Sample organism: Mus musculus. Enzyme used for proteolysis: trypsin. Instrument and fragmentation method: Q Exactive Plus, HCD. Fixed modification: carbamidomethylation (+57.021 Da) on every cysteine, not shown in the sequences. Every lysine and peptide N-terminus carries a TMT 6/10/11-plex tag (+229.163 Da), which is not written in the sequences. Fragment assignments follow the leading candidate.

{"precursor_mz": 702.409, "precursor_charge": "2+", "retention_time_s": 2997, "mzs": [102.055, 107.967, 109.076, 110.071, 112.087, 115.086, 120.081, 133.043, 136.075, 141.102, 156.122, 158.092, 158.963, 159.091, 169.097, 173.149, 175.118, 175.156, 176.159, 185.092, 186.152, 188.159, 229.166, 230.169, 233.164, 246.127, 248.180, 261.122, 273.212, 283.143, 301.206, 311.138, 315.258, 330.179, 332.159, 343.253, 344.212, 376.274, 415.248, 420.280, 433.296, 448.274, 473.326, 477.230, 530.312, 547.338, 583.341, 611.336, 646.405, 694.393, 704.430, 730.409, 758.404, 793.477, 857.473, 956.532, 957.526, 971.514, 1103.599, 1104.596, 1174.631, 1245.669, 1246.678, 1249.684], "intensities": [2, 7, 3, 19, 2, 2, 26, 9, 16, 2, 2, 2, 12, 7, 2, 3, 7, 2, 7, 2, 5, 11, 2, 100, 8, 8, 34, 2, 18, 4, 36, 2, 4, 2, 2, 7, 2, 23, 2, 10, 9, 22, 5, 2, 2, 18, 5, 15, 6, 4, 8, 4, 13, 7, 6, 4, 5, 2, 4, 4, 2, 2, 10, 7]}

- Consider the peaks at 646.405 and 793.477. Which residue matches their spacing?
  The observed gap, 147.072, agrees with the residue mass of phenylalanine (F), 147.068.

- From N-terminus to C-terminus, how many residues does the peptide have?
  It contains 8 residues.

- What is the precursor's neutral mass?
  1402.803 Da, from (m/z − 1.00728) × 2.

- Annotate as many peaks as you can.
  * 376.274 = y1
* 433.296 = y2
* 547.338 = y3
* 646.405 = y4
* 793.477 = y5
* 956.532 = y6
* 1103.599 = y7
* 301.206 = b1
* 448.274 = b2
* 611.336 = b3
* 758.404 = b4
* 857.473 = b5
* 971.514 = b6
* 530.312 = y3-NH3
* 273.212 = a1
* 420.280 = a2
* 583.341 = a3
* 730.409 = a4
* 283.143 = internal FY-CO
* 311.138 = internal FY
* 120.081 = Imm-F
* 136.075 = Imm-Y
* 230.169 = tag ion
* 1104.596 = y7+i

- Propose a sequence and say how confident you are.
  #1 AFYFVNGK (prob. 0.99)

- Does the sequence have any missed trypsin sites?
  No site was missed.

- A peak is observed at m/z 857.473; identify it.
  Peak m/z 857.473 -> b5: the first 5 residues (AFYFV), charge 1+.

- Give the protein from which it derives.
  LIM domain-containing protein 1 (Limd1, Q9QXD8), residues 503 to 510.

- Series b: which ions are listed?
  b1, b2, b3, b4, b5 and b6.